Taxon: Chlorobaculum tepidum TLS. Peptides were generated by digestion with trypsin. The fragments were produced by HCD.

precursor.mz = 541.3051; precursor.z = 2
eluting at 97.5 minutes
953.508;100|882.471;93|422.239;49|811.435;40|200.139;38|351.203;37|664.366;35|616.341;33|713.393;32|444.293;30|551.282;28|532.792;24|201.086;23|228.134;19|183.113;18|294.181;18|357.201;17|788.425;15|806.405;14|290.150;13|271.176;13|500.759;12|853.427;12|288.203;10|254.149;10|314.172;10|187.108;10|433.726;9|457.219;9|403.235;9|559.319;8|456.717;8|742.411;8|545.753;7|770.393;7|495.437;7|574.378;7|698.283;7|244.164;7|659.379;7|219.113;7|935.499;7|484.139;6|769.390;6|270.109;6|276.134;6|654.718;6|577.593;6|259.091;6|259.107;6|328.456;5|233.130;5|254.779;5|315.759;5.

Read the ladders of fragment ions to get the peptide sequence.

Precursor m/z 541.3051 at 2+ works out to 1080.596 Da neutral mass.

y series, read from the C-terminus, beginning at water plus a proton (19.018):
y2 294.181: +275.163 = a gap that may be F + K (this step gives no order)
y3 351.203: +57.022 = G
y4 422.239: +71.036 = A
y5 551.282: +129.043 = E
y6 664.366: +113.084 = L/I
y7 811.435: +147.069 = F
y8 882.471: +71.036 = A
y9 953.508: +71.037 = A
How far from the last y ion to MH+? 128.09 = K

The b ladder begins at 1.007 (a proton) and is read from the N-terminus:
b2 200.139: +199.132 = a gap that may be A + K (this step gives no order)
b3 271.176: +71.037 = A
b? 788.425: +517.249 = an unresolved gap
b? 935.499: +147.074 = F
The gap from the last b ion to the whole peptide (MH+, less water) is 128.09, which corresponds to K

Matched peptide: KAAFLEAGFK. Calculated mass: 1080.597 Da. The ladders do not distinguish L from I.

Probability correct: 99%
Annotation:
b2-NH3: 183.11
b2: 200.14
internal EA: 201.09
internal AF: 219.11
b3-NH3: 254.15
b3: 271.18
internal AGF: 276.13
internal AAF: 290.15
y2: 294.18
internal LEA: 314.17
y3: 351.20
b7-H2O(2+): 357.20
internal AAFL: 403.24
y4: 422.24
precursor-NH3(2+): 532.79
y5: 551.28
y6: 664.37
b7-H2O: 713.39
b8: 788.43
y7: 811.44
y8: 882.47
b9: 935.50
y9: 953.51